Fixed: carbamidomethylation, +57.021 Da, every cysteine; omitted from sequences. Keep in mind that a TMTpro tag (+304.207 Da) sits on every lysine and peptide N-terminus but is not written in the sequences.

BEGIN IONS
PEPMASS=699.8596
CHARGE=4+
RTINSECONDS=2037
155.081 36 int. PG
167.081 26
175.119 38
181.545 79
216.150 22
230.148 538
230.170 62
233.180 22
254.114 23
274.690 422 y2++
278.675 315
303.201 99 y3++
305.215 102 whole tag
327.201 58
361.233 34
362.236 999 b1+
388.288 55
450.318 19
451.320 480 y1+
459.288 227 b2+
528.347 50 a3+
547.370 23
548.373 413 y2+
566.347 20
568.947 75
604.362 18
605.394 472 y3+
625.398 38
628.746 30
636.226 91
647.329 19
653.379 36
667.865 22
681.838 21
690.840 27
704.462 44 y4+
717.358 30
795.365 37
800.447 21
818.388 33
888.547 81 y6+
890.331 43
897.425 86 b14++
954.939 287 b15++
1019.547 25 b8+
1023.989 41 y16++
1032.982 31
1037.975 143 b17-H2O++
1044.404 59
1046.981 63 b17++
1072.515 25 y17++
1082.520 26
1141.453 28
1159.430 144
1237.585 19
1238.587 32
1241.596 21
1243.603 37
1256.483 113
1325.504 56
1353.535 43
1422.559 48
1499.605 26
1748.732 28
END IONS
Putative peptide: GPPPPPGDENREMDDPSVGPK [confident]
Modifications: only the fixed ones
Molecular formula: C108[13C]14H192N28[15N]4O40S
Error: +1.7 ppm
Bonds covered: 11 of 20
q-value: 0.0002
Source protein: Splicing factor 3B subunit 2 (Sf3b2, Q3UJB0)
Protein positions: 231-251
Neutral mass: 2795.409 Da
Order taken from the database: P6-D8, E9-D14, P16-S17

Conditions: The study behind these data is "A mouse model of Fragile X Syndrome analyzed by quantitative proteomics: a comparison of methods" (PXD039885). Sample from Mus musculus. The study compares seven quantitative proteomics strategies (label-free DDA, BoxCar, DIA, and several TMTpro methods including MS2, SPS-MS3, real-time search and complementary ion quantification) on cerebellum from wild type and Fmr1 knockout mice, a model of Fragile X Syndrome. Four biological replicates per genotype, each pooled from three mice, were prepared. In TMT runs all samples of both genotypes are multiplexed in one run. Peptides were produced with trypsin as the protease. Fragmentation: HCD; instrument: Orbitrap Eclipse.